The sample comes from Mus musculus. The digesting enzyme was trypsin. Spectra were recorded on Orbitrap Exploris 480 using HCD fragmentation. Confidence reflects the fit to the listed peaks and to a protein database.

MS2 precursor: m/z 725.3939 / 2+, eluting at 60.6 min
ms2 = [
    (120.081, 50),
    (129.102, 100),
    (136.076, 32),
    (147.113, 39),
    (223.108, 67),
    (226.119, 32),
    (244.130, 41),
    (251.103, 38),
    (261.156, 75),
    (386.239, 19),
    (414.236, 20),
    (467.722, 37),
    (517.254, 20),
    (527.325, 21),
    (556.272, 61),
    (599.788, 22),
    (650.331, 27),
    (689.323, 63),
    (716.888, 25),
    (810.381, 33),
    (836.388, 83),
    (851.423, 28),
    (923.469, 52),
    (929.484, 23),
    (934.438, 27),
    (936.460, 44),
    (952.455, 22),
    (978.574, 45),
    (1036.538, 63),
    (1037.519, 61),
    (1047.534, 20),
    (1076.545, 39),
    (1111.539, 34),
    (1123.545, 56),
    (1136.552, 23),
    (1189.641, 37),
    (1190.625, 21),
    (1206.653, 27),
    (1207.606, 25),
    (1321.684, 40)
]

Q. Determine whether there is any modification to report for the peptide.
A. Yes, the peptide is modified: carbamidomethylation on C7.

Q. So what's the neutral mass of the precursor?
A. 1448.773 Da. Working: subtract the proton mass 1.00728 from the m/z, then multiply by 2.

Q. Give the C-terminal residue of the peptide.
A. Residue: lysine (K).

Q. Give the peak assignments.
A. 147.11 -> y1 +K | 261.16 -> y2 +N | 810.38 -> y6 | 923.47 -> y7 +L | 1036.54 -> y8 +I | 1206.65 -> y10 +GI | 1321.68 -> y11 +D | 244.13 -> b2 +KD | 414.24 -> b4 +GI | 527.33 -> b5 +I | 929.48 -> b8 +LC[Carbamidomethyl]E | 1076.55 -> b9 +F | 1189.64 -> b10 +I | 129.10 -> y1-H2O | 226.12 -> b2-H2O | 386.24 -> a4 | 716.89 -> prec-NH3^2 | 120.08 -> imm(F)

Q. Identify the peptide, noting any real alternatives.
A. {"KDGIILC[Carbamidomethyl]EFINK": "high, 99%"}

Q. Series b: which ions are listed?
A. b2, b4, b5, b8, b9 and b10.

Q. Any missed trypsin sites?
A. Missed cleavage count: 1; located after K1.